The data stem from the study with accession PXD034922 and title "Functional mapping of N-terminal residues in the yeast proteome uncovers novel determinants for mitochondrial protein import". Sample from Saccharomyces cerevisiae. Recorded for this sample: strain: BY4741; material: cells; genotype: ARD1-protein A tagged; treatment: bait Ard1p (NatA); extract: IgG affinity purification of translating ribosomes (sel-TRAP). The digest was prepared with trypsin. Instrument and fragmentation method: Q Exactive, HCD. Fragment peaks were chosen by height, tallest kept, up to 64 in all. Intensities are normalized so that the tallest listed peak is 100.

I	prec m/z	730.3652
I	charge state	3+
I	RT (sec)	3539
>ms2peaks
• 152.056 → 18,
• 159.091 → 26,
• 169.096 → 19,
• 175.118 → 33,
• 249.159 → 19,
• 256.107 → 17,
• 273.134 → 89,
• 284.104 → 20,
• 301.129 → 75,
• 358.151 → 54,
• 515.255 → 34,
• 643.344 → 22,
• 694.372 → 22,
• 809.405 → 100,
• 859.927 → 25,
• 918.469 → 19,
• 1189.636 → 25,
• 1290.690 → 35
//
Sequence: NWGLTPAMETGLFQKPQDR
Probability: 99%
Alternative assignments: none close
Mods: none
Chemical formula: C97H149N27O29S
Backbone bonds with an ion: 9 of 18
Taxon: Saccharomyces cerevisiae
Measured neutral mass: 2188.074 Da
Fragment annotation: 175.118 -> y1, 515.255 -> y4, 643.344 -> y5, 918.469 -> y7, 1189.636 -> y10, 809.405 -> y14²⁺, 859.927 -> y15²⁺, 301.129 -> b2, 358.151 -> b3, 284.104 -> b2-NH3, 273.134 -> a2, 169.096 -> internal-PA, 159.091 -> immonium W